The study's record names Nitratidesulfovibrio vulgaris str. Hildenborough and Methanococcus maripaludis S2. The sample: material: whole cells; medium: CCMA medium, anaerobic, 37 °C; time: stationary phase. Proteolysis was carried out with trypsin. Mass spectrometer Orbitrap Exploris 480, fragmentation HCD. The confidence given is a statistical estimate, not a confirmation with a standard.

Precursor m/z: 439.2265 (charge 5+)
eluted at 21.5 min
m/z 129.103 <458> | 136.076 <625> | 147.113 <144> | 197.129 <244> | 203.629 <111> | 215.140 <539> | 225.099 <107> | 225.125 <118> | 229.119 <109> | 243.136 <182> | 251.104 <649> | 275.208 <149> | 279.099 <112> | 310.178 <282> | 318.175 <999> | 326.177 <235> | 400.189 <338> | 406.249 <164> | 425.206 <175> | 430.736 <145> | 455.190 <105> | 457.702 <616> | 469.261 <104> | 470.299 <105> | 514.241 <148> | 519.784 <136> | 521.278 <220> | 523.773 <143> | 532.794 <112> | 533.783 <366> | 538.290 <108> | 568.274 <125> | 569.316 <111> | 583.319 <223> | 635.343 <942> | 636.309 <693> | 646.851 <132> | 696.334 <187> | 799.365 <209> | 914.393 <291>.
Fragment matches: [(147.113, "y1"), (275.208, "y2"), (406.249, "y3"), (203.629, "y3^2"), (521.278, "y4"), (636.309, "y5"), (799.365, "y6"), (400.189, "y6^2"), (914.393, "y7"), (457.702, "y7^2"), (514.241, "y8^2"), (455.190, "b4"), (568.274, "b5"), (696.334, "b6"), (469.261, "b8^2"), (533.783, "b9^2"), (583.319, "b10^2"), (129.103, "y1-H2O"), (215.140, "int. EL-CO"), (225.099, "int. SH"), (225.125, "int. EL-H2O"), (229.119, "int. EV"), (243.136, "int. EL"), (251.104, "int. DY-CO"), (279.099, "int. DY"), (470.299, "int. KIEV"), (136.076, "immonium Y")]
Potential peptides:
1) TSHELQKIEVIDYDDMKK: 99%
Error: +5.9 ppm | Bond coverage: 13 of 17 | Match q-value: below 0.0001 | Protein: Pyruvate:ferredoxin oxidoreductase (poR, Q726T1) | Measured neutral mass: 2191.096 Da | Order not fixed by the main ion series: T1-E4, K7-I8